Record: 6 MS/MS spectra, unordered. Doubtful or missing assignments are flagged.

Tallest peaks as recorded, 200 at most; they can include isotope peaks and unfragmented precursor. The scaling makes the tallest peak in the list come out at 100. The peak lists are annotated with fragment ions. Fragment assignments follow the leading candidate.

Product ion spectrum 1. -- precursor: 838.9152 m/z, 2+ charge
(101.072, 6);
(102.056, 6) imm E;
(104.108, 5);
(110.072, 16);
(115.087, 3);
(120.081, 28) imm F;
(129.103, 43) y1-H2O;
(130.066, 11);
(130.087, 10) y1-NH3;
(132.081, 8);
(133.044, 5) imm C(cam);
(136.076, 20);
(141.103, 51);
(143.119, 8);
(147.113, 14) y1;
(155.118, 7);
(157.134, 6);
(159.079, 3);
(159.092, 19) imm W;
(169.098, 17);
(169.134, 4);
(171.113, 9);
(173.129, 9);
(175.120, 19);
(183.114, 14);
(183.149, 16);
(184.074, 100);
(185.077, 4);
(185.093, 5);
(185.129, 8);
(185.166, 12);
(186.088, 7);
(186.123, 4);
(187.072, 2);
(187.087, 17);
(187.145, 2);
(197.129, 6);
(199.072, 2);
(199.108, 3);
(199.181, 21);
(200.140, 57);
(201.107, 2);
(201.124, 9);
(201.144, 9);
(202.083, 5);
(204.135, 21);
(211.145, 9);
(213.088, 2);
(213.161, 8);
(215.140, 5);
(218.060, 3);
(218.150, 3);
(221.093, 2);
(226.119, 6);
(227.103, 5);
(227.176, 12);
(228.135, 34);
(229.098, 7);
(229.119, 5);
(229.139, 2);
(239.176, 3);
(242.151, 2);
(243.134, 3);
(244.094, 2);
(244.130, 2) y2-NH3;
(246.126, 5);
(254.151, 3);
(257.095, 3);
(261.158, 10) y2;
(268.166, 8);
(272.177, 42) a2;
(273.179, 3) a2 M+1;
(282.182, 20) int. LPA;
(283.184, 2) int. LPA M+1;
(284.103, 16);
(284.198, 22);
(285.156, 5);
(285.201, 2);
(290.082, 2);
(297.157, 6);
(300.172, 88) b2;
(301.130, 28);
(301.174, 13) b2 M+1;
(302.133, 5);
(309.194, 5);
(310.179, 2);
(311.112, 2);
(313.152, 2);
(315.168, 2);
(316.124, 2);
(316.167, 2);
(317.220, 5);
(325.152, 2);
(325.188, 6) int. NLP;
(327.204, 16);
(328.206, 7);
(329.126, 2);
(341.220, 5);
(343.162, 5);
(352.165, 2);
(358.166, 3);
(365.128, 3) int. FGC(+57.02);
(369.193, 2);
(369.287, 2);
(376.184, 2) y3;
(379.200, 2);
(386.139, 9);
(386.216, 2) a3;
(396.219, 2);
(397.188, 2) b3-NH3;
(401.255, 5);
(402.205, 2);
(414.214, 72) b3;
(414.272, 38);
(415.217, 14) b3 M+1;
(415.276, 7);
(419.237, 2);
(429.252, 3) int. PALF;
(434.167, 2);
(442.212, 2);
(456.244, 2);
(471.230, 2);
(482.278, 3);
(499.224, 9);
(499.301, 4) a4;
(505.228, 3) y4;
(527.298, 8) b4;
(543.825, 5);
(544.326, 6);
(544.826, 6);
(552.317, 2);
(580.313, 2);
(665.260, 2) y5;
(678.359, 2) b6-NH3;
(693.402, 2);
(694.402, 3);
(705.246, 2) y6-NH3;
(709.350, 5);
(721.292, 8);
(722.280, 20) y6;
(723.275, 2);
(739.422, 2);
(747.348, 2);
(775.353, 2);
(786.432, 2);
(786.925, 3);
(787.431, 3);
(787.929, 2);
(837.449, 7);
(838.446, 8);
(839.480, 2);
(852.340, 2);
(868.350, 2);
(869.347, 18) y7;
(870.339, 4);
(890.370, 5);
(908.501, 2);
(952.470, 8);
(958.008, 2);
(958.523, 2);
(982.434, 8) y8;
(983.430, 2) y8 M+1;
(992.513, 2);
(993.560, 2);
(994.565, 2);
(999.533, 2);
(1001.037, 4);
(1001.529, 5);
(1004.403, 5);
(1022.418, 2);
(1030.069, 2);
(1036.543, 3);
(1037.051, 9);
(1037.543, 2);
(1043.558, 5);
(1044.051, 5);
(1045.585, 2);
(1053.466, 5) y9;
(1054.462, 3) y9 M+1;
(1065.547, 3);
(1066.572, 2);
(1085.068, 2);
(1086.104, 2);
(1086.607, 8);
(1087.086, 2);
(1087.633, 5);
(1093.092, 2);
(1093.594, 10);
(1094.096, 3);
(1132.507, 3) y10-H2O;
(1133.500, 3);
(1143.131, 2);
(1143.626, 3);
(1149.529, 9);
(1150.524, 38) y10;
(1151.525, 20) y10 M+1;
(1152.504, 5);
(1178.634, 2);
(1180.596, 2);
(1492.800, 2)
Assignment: LWNLPALFGC(+57.02)EN(+0.98)NK, favoured, 75% / LWNLPALFGC(+57.02)ENN(+0.98)K, outside chance, 20%
Positional isomers that this scan does not fully resolve.
Taxon: Neurospora crassa

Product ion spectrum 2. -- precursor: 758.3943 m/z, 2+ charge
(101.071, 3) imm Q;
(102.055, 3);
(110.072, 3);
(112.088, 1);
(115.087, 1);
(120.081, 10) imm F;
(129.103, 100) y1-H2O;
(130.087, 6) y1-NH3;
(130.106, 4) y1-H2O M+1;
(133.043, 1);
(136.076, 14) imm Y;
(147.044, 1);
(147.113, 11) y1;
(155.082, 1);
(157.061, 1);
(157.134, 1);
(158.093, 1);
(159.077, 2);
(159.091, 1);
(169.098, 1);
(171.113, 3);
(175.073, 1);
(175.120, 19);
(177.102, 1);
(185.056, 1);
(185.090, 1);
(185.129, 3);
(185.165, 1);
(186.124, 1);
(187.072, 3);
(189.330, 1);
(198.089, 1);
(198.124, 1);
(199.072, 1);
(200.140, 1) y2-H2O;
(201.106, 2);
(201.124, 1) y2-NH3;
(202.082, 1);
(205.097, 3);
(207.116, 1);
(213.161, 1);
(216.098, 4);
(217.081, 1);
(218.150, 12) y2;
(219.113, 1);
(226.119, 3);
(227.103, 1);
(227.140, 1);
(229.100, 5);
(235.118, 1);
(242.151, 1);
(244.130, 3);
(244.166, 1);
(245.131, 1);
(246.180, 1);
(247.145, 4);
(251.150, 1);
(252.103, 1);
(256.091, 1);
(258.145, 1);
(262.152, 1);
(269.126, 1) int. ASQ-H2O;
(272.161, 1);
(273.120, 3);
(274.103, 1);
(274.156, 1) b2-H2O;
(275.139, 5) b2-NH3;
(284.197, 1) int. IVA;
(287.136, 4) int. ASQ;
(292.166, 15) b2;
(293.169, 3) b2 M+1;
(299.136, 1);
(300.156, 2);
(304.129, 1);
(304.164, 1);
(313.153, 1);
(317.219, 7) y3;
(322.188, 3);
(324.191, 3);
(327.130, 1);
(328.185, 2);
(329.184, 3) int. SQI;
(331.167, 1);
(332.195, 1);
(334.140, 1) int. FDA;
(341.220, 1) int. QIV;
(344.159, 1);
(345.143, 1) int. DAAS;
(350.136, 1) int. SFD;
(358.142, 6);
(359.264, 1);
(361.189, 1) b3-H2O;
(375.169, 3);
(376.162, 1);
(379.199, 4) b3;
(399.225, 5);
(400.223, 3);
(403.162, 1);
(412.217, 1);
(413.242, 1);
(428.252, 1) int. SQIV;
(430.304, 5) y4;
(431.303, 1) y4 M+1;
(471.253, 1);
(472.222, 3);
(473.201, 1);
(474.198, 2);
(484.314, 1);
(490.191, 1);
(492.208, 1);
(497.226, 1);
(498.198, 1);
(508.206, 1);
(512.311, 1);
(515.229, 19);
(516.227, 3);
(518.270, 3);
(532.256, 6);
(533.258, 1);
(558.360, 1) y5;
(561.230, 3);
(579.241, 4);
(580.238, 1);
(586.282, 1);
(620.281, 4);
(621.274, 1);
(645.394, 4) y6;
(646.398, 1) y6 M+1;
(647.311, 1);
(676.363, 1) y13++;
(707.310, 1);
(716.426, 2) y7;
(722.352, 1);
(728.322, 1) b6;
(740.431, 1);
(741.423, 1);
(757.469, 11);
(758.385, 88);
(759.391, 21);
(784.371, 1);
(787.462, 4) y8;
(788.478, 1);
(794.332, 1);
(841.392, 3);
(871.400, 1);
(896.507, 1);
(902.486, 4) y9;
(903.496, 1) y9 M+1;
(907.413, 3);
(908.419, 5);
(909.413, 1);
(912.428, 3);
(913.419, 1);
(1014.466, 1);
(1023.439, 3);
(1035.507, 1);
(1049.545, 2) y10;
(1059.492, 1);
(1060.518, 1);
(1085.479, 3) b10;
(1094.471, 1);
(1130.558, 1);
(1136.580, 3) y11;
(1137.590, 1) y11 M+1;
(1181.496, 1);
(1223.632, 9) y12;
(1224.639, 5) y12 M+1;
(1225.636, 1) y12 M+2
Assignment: YKSSFDAASQIVAK at M+1, secure, 99%
Modified residues: none; Formula: C68H107N17O22; Monoisotopic mass: 1513.7777 Da; Matched intensity: 43%; Cleavages seen: 13 of 13; Taxon: Neurospora crassa; Residues the ladder does not order: none

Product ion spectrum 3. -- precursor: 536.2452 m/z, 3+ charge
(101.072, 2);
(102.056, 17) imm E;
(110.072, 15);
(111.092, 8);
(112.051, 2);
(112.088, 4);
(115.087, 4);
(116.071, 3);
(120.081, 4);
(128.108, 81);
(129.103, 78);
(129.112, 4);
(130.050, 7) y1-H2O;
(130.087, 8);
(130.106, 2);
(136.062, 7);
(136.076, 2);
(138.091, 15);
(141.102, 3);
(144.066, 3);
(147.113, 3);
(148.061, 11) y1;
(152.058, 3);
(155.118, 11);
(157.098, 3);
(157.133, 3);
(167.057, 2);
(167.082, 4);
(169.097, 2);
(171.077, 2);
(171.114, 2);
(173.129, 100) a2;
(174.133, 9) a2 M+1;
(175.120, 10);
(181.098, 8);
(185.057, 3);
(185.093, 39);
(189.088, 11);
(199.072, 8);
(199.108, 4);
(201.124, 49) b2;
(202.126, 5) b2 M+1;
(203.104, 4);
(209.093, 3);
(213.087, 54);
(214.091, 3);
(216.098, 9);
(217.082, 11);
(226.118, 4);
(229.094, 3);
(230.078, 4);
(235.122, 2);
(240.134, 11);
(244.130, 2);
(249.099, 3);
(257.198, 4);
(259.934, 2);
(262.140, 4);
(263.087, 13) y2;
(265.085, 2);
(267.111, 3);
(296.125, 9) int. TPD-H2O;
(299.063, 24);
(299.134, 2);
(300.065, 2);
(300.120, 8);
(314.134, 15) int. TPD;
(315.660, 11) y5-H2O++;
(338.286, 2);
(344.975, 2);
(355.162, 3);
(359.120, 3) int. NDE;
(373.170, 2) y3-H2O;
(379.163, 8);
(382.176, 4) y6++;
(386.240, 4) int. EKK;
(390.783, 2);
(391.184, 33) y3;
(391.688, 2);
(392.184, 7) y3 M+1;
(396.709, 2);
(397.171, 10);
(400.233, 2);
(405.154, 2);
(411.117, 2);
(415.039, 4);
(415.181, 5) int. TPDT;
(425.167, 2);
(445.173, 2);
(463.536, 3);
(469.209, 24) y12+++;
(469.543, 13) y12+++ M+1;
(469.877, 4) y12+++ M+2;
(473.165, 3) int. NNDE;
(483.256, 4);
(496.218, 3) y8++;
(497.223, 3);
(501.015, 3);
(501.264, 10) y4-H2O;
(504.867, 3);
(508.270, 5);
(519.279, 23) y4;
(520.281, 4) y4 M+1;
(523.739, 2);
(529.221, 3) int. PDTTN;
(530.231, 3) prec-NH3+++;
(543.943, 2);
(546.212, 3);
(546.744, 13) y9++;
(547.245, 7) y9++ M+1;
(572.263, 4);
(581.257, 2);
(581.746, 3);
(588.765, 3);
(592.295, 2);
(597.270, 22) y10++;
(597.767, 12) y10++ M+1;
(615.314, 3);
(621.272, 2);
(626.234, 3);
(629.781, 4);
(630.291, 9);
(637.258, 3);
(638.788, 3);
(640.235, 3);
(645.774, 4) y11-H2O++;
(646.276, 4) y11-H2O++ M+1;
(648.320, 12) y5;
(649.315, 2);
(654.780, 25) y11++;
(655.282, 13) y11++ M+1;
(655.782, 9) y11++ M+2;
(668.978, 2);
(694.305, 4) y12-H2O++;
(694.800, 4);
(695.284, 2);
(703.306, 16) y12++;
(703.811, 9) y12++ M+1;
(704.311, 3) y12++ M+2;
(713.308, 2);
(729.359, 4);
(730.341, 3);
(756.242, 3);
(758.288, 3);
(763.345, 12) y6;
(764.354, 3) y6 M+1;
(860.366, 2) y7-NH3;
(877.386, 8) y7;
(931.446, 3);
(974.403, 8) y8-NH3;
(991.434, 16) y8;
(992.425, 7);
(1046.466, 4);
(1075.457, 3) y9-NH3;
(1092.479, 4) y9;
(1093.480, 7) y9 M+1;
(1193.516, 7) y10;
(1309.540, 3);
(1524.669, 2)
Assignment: VTPDTTNNDEKKDE at M+1, secure, 99%
Modified residues: none; Formula: C64H104N18O30; Monoisotopic mass: 1604.7166 Da; Matched intensity: 47%; Cleavages seen: 12 of 13; Taxon: Neurospora crassa; Residues the ladder does not order: V1-T2

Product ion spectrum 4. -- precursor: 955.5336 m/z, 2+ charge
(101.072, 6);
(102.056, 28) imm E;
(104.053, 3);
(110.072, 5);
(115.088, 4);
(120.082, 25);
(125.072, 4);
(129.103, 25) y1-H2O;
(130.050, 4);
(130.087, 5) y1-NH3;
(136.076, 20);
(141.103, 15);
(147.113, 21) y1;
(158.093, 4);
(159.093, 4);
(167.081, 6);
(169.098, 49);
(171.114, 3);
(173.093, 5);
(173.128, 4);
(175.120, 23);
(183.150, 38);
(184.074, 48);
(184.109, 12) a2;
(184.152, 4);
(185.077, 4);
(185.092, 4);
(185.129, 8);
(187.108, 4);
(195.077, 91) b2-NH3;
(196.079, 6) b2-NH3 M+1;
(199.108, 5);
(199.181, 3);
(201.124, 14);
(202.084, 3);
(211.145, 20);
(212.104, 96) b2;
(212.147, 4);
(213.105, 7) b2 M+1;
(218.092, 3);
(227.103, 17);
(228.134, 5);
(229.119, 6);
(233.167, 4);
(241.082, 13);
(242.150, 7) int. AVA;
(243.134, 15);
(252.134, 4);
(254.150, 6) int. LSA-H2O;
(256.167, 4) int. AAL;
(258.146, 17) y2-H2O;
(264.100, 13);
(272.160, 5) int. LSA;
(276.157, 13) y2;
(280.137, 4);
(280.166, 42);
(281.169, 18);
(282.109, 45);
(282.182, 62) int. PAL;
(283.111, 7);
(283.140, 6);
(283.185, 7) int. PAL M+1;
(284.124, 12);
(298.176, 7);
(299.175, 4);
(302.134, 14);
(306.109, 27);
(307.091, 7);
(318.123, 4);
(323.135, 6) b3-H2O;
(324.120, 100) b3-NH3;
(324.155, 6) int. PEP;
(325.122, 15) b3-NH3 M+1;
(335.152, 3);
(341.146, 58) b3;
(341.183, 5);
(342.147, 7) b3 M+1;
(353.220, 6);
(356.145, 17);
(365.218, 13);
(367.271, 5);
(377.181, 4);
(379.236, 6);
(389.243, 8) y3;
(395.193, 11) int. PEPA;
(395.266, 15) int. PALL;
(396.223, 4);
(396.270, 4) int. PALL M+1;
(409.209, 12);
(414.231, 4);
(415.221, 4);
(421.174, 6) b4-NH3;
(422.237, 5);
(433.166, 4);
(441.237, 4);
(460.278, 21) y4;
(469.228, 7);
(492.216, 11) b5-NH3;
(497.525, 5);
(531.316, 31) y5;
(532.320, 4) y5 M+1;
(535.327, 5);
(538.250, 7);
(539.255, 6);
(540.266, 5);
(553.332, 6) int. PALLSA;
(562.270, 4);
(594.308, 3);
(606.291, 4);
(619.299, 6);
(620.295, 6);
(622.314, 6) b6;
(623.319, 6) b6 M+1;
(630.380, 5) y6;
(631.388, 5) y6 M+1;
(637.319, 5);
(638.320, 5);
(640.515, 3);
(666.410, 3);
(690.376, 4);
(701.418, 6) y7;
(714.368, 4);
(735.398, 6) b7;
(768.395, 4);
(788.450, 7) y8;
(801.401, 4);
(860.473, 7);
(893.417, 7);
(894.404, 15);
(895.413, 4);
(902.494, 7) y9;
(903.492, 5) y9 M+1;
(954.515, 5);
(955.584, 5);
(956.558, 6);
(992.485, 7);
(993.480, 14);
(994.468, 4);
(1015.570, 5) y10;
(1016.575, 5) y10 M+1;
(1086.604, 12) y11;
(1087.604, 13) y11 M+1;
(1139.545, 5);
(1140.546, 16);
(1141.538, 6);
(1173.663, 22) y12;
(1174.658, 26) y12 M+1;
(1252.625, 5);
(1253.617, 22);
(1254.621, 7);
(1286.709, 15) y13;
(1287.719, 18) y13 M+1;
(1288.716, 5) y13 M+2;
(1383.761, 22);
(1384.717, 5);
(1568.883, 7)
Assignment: NPEPALLSALNSAVAALEK at M+2, probable, 90% / NPEPALLSALN(+0.98)SAVAALEK at M+1, outside chance, 5%
The 1 Da shift has two readings: isotope or deamidation.
Modified residues: none; Formula: C84H142N22O28; Monoisotopic mass: 1907.0364 Da; Matched intensity: 48%; Cleavages seen: 15 of 18; Taxon: Neurospora crassa; Residues the ladder does not order: N1-P2, P4-L6

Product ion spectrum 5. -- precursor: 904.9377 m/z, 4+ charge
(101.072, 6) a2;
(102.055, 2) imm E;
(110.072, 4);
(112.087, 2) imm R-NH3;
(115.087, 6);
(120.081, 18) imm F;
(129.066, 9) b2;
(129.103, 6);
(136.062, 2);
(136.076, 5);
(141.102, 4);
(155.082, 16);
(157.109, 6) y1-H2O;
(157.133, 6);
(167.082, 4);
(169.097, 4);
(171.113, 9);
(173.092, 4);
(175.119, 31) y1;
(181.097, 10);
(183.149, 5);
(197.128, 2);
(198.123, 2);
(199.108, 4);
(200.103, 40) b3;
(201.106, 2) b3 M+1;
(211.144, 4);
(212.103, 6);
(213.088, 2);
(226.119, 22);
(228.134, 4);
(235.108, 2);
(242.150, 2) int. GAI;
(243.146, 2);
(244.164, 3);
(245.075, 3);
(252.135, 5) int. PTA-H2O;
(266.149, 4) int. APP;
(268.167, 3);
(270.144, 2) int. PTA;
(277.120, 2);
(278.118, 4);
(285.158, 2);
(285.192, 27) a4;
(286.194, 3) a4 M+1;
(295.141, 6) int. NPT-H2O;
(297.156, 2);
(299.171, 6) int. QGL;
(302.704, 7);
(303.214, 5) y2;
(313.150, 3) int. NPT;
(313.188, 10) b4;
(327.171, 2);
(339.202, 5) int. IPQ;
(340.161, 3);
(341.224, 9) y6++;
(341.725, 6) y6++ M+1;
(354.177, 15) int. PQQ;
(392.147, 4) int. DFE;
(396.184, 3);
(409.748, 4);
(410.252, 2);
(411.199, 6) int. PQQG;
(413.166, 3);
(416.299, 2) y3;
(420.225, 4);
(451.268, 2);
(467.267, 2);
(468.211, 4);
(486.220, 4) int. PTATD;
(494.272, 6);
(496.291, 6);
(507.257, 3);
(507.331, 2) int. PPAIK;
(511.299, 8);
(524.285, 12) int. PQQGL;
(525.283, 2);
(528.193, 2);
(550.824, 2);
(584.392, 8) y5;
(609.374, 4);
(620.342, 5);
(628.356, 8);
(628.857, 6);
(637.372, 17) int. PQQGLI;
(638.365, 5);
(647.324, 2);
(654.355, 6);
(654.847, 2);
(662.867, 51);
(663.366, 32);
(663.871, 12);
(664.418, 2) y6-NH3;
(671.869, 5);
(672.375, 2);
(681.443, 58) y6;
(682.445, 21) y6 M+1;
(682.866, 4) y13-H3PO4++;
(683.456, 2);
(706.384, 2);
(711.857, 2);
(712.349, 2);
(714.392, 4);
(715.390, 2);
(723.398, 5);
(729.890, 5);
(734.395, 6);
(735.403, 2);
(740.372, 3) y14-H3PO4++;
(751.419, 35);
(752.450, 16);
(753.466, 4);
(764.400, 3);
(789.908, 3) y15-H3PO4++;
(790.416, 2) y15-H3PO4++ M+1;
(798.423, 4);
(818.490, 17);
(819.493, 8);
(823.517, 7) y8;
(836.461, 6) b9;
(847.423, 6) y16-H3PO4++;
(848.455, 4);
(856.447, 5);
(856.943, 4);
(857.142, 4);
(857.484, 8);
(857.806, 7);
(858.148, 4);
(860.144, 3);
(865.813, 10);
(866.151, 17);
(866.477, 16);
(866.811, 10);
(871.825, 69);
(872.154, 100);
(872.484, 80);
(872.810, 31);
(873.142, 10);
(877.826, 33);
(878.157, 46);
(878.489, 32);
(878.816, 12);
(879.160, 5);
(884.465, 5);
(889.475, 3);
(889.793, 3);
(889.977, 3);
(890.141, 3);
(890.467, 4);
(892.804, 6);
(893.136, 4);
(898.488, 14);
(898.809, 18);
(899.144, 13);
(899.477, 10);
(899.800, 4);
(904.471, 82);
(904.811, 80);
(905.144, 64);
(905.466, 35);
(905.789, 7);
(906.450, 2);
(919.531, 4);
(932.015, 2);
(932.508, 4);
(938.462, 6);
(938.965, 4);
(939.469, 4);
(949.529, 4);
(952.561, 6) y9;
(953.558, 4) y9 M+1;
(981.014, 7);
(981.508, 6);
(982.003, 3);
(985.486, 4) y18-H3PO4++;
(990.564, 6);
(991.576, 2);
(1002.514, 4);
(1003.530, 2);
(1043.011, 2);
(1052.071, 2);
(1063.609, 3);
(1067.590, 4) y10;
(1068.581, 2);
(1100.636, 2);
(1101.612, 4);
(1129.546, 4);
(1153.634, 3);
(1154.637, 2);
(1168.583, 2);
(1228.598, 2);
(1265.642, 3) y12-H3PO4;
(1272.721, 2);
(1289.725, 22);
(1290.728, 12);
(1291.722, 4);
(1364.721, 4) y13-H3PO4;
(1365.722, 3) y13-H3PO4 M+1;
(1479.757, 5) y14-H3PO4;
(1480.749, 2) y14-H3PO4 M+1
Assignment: AGAIPQQGLINPTATDFEDVDVS(+79.97)EDEAAPPAIKR at M+1, probable, 85%
Modified residues: phosphorylation on S23; Formula: C153H244N41O58P; Monoisotopic mass: 3614.7142 Da; Matched intensity: 22%; Cleavages seen: 12 of 33; Taxon: Neurospora crassa; Residues the ladder does not order: A1-G2, P5-L9, I10-E24, P30-A31

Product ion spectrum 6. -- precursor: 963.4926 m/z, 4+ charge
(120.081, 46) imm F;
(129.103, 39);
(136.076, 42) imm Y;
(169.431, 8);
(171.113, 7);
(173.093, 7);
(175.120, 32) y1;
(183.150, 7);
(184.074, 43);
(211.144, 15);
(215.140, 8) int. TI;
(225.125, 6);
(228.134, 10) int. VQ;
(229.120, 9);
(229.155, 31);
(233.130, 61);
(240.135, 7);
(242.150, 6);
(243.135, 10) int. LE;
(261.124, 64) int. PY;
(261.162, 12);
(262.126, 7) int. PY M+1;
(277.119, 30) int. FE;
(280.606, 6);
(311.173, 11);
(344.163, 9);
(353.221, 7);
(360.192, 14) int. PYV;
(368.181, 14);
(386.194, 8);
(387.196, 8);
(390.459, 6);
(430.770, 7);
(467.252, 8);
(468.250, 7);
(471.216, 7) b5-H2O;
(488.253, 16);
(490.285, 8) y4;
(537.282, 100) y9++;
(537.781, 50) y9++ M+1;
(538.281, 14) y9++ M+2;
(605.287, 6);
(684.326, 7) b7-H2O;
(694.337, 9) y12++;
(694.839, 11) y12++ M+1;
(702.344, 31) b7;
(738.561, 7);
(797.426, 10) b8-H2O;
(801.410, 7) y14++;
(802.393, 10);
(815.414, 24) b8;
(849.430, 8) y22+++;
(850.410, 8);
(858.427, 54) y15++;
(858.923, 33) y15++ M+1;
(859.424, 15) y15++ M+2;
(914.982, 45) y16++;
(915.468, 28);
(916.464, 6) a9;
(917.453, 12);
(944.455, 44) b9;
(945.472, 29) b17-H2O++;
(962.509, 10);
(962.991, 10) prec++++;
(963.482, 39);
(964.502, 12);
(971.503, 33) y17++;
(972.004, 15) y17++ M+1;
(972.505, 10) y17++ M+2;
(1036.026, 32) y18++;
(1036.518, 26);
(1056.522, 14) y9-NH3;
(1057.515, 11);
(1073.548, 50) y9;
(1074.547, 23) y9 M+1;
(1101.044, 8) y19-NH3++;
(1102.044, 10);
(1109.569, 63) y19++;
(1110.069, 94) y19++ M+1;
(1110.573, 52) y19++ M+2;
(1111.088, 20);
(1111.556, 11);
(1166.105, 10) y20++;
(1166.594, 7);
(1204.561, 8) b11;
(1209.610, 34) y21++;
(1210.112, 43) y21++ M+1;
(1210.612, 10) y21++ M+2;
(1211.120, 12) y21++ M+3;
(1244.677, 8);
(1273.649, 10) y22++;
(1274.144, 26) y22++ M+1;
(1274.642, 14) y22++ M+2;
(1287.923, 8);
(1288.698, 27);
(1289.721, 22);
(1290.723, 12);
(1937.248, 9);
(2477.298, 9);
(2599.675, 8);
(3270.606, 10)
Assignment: GSDKTNVLEPYVQSIFELLNTIAQDPNRSEALMR at M+2, probable, 85% / GSDKTNVLEPYVQ(+0.98)SIFELLNTIAQDPNRSEALMR at M+1, outside chance, 15%
The 1 Da shift has two readings: isotope or deamidation.
Modified residues: none; Formula: C167H270N46O56S; Monoisotopic mass: 3847.9415 Da; Matched intensity: 66%; Cleavages seen: 17 of 33; Taxon: Neurospora crassa; Residues the ladder does not order: G1-V7, P10-Y11, T21-I22, A23-D25, P26-E30, A31-M33

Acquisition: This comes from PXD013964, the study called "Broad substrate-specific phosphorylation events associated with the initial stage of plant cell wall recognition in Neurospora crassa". Biological source: Neurospora crassa. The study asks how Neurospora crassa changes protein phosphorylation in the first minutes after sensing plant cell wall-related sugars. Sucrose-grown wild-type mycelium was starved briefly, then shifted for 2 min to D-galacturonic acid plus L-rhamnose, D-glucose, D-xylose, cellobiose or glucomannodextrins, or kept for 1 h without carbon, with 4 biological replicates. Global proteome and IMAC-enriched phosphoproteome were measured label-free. Digestion enzyme: trypsin. The instrument used was Q Exactive.